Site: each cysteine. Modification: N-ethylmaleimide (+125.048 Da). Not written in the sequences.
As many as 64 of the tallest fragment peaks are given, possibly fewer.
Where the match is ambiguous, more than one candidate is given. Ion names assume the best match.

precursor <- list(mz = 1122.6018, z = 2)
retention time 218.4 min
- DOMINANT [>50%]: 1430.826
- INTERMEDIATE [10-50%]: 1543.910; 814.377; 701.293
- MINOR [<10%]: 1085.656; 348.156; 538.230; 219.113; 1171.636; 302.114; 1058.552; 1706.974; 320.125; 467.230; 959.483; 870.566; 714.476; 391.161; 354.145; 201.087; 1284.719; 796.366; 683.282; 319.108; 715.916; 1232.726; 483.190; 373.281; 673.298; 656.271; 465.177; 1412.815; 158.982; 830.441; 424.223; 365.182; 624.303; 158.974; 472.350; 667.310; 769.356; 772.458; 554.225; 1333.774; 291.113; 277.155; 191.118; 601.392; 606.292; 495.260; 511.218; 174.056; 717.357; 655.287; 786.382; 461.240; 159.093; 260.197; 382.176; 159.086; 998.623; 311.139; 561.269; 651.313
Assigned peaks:
* 159.09 = immonium W
* 191.12 = a2
* 201.09 = AE internal
* 219.11 = b2
* 260.20 = y2
* 277.16 = YL internal
* 302.11 = EW(kyn)-H2O internal
* 320.13 = EW(kyn) internal
* 348.16 = b3
* 354.15 = W(kyn)Y internal
* 373.28 = y3
* 391.16 = AEW(kyn) internal
* 465.18 = EW(kyn)Y-H2O internal
* 467.23 = W(kyn)YL internal
* 472.35 = y4
* 483.19 = EW(kyn)Y internal
* 538.23 = b4
* 554.23 = AEW(kyn)Y internal
* 561.27 = PTFSQ internal
* 601.39 = y5
* 673.30 = a5
* 683.28 = b5-H2O
* 701.29 = b5
* 714.48 = y6
* 715.92 = y13²⁺
* 772.46 = y14²⁺
* 786.38 = a6
* 796.37 = b6-H2O
* 814.38 = b6
* 870.57 = y8
* 998.62 = y9
* 1085.66 = y10
* 1232.73 = y11
* 1333.77 = y12
* 1412.82 = y13-H2O
* 1430.83 = y13
* 1543.91 = y14
* 1706.97 = y15
Candidate peptides:
1) FAEW(kyn)YLPTFSQGVLEVLLK (confidence 90%)
Modified residues: oxidation to kynurenine on W4 | Molecular formula: C109H162N22O29 | Calculated monoisotopic mass: 2243.1878 Da | Mass error: +0.6 ppm | Intensity explained: 77% | Backbone bonds with an ion: 15 of 18 | Neutral mass: 2243.189 Da | Order taken from the database: F1-A2, G12-V13, L18-K19

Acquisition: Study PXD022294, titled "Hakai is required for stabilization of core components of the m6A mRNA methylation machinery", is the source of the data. Sample: Drosophila melanogaster. Experimental condition: strain: S2R+; material: cells; genotype: control knockdown (lacZ dsRNA). Digestion protease: trypsin. Mass spectrometer: Q Exactive Plus. Fragmentation method: HCD.